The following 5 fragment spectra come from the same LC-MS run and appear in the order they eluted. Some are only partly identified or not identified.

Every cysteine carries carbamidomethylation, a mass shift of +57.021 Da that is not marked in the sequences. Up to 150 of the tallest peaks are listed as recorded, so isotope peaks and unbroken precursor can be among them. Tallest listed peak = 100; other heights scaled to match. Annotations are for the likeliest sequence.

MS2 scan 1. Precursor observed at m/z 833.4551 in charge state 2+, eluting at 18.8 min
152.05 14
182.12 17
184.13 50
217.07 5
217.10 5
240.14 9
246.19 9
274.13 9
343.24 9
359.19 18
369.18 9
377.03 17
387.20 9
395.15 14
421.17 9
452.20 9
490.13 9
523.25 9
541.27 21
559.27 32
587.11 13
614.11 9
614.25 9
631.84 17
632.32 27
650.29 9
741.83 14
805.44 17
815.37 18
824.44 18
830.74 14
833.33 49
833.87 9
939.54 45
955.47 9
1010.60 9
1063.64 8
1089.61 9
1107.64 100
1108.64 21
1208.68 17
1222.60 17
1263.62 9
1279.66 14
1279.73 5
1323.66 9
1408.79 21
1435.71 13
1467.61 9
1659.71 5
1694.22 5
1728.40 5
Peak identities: y2 at 246.19, y3 at 343.24, y9 at 939.54, y10 at 1010.60, y11 at 1107.64, y12 at 1208.68, y13 at 1279.73, y14 at 1408.79, b5 at 559.27, b13 at 1323.66, y13-NH3 2+ at 631.84, b2-H2O at 240.14, b3-H2O at 369.18, b5-H2O at 541.27, a3 at 359.19, precursor-H2O 2+ at 824.44
Leading candidate: KEEATPAPAVVETPVK
P(correct): 90%

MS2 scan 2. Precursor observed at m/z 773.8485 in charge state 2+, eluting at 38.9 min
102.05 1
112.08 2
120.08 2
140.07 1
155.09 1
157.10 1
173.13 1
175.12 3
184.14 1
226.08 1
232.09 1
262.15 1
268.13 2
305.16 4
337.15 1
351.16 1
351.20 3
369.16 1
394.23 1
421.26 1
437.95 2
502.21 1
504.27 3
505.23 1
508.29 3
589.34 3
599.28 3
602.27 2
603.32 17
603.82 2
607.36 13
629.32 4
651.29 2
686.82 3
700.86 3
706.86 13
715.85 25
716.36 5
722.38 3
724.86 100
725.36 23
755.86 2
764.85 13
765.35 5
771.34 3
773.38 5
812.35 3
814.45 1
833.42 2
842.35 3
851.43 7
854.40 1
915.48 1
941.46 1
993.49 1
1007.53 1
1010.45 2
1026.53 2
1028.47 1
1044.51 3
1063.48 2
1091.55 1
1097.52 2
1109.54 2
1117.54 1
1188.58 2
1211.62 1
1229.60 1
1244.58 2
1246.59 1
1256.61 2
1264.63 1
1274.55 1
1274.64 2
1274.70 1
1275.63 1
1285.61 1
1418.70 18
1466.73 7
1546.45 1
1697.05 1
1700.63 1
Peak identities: y1 at 175.12, y3 at 421.26, y4 at 508.29, y5 at 607.36, y6 at 722.38, y7 at 851.43, y8 at 1007.53, y8 2+ at 504.27, y10 2+ at 603.32, y11 2+ at 686.82, y2-NH3 at 305.16, y5-H2O at 589.34, y7-H2O at 833.42, y9-NH3 at 1091.55, y11-H3PO4 at 1274.64, b8-H3PO4 at 842.35, b10-H3PO4 at 1028.47, precursor-H3PO4 2+ at 724.86, precursor-H2O 2+ at 764.85, internal-PTRED at 599.28, y10 2+ isotope at 603.82, precursor-H3PO4 2+ isotope at 725.36, precursor-H2O 2+ isotope at 765.35
Leading candidate: SSS(+79.97)PTREDVSVFR
P(correct): 95%

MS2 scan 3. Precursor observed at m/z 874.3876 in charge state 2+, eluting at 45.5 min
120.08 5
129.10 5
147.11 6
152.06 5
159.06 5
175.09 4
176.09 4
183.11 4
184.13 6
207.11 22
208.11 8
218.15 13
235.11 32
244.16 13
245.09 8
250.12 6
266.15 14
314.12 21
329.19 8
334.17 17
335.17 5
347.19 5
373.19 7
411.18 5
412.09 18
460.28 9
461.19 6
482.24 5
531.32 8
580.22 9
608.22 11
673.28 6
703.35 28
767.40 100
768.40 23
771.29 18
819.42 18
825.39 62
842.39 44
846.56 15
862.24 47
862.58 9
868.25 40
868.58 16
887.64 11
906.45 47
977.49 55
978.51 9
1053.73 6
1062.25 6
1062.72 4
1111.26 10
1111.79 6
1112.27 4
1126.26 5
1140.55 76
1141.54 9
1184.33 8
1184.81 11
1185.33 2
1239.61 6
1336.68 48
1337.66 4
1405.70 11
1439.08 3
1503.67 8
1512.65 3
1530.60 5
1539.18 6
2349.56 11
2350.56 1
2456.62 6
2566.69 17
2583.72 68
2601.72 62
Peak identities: y1 at 147.11, y2 at 218.15, y3 at 347.19, y4 at 460.28, y5 at 531.32, y8 at 819.42, y9 at 906.45, y10 at 977.49, y11 at 1140.55, y12 at 1239.61, y13 at 1336.68, y14 at 1503.67, b2 at 245.09, b3 at 412.09, b5 at 608.22, b6 at 771.29, b14 at 1530.60, y1-H2O at 129.10, y3-H2O at 329.19, y14-H3PO4 at 1405.70, y14-H3PO4 2+ at 703.35, b3-H3PO4 at 314.12, a5 at 580.22, precursor-H3PO4 2+ at 825.39, precursor-CH4SO 2+ at 842.39, internal-YA-CO at 207.11, internal-YA at 235.11, internal-VYA at 334.17, y11 isotope at 1141.54
Leading candidate: M(+15.99)PS(+79.97)PVYASSSNALEAK
P(correct): 99%

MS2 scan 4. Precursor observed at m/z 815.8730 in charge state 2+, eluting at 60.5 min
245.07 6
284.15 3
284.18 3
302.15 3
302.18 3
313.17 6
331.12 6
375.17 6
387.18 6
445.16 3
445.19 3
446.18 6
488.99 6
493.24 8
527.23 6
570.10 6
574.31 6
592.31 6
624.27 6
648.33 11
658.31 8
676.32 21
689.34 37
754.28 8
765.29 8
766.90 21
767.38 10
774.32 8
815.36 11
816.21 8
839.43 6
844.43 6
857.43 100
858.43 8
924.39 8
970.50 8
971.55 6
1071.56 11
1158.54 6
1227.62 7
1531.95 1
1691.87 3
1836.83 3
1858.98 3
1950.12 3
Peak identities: y7 at 689.34, y9 at 857.43, y11 at 1071.56, y9-H2O at 839.43, b4-H3PO4 at 375.17, b7-H3PO4 at 676.32, b9-H3PO4 at 844.43, b9-H2O at 924.39
Leading candidate: TGS(+79.97)FSTLPAPPSSSSK
P(correct): 40%
Alternatives: TGSFS(+79.97)TLPAPPSSSSK (35%); T(+79.97)GSFSTLPAPPSSSSK (10%)
The site of the modification is ambiguous.

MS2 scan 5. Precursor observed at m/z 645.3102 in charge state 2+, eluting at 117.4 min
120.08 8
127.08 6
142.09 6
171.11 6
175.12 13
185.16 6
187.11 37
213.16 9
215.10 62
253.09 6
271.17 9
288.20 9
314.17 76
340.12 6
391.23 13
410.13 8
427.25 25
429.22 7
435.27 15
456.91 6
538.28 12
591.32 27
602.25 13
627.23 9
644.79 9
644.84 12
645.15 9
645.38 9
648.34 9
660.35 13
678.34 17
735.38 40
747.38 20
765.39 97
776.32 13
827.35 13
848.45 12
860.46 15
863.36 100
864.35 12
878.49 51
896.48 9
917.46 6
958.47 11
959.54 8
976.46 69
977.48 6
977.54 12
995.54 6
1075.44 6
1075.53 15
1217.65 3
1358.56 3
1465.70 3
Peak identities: y1 at 175.12, y2 at 288.20, y3 at 435.27, y7 at 863.36, y8 at 976.46, y9 at 1075.53, b2 at 215.10, b3 at 314.17, b4 at 427.25, y2-NH3 at 271.17, y5-H3PO4 at 591.32, y7-H3PO4 at 765.39, y8-H3PO4 at 878.49, y9-H3PO4 at 977.54, a2 at 187.11, internal-VL at 213.16, imm(F) at 120.08
Leading candidate: DVVLSSS(+79.97)SFLR
P(correct): 65%
Alternatives: DVVLSSSS(+79.97)FLR (30%)
The site of the modification is ambiguous.

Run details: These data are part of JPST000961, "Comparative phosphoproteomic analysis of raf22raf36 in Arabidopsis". Source species: Arabidopsis thaliana. The study examines how the Raf-like kinases Raf36 and Raf22, which act downstream of SnRK2 kinases, shape abscisic acid (ABA) signalling in Arabidopsis. Phosphoproteomes of wild-type and raf22raf36-1 double mutant plants were compared to find proteins phosphorylated downstream of these kinases. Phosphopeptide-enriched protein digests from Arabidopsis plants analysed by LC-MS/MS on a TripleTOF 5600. Digestion enzyme: trypsin. Measured on TripleTOF 5600.